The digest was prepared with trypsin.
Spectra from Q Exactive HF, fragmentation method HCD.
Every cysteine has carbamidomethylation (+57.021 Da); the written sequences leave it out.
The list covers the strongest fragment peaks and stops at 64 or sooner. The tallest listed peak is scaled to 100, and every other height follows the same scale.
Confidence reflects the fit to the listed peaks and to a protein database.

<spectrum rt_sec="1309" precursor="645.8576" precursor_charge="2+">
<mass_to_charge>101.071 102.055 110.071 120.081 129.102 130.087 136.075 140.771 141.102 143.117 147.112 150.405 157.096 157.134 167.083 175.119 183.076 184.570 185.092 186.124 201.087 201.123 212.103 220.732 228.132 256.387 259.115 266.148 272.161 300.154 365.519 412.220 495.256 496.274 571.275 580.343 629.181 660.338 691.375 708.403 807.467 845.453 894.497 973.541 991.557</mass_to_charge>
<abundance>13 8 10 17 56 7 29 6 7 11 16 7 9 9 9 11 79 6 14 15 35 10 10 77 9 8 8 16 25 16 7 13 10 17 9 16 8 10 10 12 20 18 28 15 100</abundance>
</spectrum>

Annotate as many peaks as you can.
y1 147.112, y5 580.343, y6 708.403, y7 807.467, y8 894.497, y9 991.557, y9^2 496.274, b2 201.087, b3 300.154, y1-18 129.102, y1-17 130.087, y6-17 691.375, y9-18 973.541, b2-18 183.076, a1 102.055, a3 272.161, internal-PS-28 157.096, internal-PS-18 167.083, internal-PS 185.092, internal-GK 186.124, internal-VQ 228.132, internal-PSVQ 412.220, Q immonium 101.071, F immonium 120.081

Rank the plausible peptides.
{"[Acetyl]-SAVPSVQTFGKK": "confident, 99%"}

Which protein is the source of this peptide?
Small ribosomal subunit protein uS9A (RPS16A, P0CX51), residues 2 to 13.

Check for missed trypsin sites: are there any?
Number missed: 1, directly after K11.

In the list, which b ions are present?
b2 and b3.